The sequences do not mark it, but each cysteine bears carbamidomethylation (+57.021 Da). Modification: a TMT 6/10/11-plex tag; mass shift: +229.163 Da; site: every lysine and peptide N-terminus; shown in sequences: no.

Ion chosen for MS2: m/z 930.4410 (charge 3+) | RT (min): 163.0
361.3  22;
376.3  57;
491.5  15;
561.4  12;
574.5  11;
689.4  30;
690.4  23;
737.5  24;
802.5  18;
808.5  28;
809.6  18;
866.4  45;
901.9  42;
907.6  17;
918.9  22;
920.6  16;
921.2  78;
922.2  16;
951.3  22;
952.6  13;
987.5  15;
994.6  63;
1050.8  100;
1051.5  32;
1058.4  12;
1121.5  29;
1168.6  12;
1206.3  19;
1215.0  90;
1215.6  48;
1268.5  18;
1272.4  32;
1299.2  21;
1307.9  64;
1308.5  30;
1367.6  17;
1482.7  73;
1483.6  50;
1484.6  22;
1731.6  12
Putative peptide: VYDDDFFESLDGVANALDNVDAR
Confidence: 90%
Close rivals: none found
Modified residues: only the fixed ones
Calculated monoisotopic mass: 2788.3031 Da
Precursor neutral mass: 2788.301 Da
Order not shown by the fragments: V1-V13, N15-A16, N19-V20
Ion assignments:
* 361.3 = y3
* 574.5 = y5
* 689.4 = y6
* 802.5 = y7
* 987.5 = y9
* 1058.4 = y10
* 866.4 = b13^2+
* 901.9 = b14^2+
* 994.6 = b16^2+
* 1050.8 = b17^2+
* 1215.0 = b20^2+
* 1272.4 = b21^2+
* 1307.9 = b22^2+
* 1206.3 = b20-18^2+
* 1299.2 = b22-18^2+

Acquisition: Sample source (organism): Sparus aurata. Digestion enzyme: trypsin. Fragmented using CID. MS2 resolution: low (0.5 m/z tolerance).